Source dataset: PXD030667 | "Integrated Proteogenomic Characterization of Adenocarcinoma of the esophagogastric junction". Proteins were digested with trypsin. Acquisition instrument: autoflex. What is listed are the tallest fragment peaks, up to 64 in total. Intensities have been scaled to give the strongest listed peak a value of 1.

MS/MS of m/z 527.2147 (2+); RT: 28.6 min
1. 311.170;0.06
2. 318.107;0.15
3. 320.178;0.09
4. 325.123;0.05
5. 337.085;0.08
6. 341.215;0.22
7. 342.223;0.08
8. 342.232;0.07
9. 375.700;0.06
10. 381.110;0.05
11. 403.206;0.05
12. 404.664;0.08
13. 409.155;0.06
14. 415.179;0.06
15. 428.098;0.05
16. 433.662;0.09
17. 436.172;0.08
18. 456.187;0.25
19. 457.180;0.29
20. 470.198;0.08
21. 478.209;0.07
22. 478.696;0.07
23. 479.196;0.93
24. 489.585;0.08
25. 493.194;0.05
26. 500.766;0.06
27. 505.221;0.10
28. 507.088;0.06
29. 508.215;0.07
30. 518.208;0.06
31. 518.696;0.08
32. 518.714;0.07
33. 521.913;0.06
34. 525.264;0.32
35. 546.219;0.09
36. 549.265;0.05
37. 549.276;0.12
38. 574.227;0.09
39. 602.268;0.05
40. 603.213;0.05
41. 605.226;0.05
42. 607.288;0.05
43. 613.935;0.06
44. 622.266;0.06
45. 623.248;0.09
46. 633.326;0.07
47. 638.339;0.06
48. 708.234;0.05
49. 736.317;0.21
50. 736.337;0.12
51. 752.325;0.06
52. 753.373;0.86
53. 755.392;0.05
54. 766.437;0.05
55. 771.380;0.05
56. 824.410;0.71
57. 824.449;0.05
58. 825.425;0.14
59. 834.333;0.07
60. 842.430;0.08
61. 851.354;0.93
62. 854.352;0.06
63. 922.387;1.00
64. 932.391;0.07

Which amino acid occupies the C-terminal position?
Lysine, symbol K.

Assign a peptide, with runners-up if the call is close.
#1 MADLDS[Phospho]PPK: secure, 99%

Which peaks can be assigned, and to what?
318.107 b3, 341.215 y3, 415.179 int ADLD, 508.215 y4, 518.208 precursor-H2O 2+, 518.714 precursor-NH3 2+, 525.264 y5-H3PO4, 546.219 b5, 605.226 y5-H2O, 623.248 y5, 638.339 y6-H3PO4, 736.337 y6, 753.373 y7-H3PO4, 824.410 y8-H3PO4, 834.333 y7-NH3, 851.354 y7, 922.387 y8